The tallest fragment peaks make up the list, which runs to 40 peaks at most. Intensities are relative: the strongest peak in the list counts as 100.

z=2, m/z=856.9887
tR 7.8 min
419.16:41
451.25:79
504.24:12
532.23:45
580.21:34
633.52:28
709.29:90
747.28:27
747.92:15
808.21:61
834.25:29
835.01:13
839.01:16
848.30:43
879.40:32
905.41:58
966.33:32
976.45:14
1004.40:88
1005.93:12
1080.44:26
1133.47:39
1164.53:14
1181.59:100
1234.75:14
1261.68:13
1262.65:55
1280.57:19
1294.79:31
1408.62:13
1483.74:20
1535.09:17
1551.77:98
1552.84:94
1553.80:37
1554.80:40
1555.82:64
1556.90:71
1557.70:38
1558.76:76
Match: [iTRAQ8plex]-NITNSAVEEK[iTRAQ8plex]
P(correct): 99%
Mods: an iTRAQ 8-plex tag on the N-terminus and an iTRAQ 8-plex tag on K10; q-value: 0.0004; From protein: Chorismate mutase (ARO7, P32178); Residues: 191-200; Protein's organism: Saccharomyces cerevisiae; Observed mass: 1711.963 Da
Ions assigned:
1181.59,y8
709.29,y3
1004.40,b7
451.25,y1
808.21,y4
905.41,b6
1262.65,b9
532.23,b2
848.30,prec-H2O++
419.16,b1
1133.47,b8
580.21,y2
966.33,y6
879.40,y5
1294.79,y9
834.25,b5
633.52,b3
747.28,b4
1080.44,y7
976.45,a7
1164.53,y8-NH3
504.24,a2

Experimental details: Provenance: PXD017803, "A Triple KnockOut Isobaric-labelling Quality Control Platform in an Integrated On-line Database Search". In terms of species, the sample is from Saccharomyces cerevisiae. Digestion enzyme: trypsin. Fragmentation: CID. The fragment scans are low resolution (about ±0.5 m/z).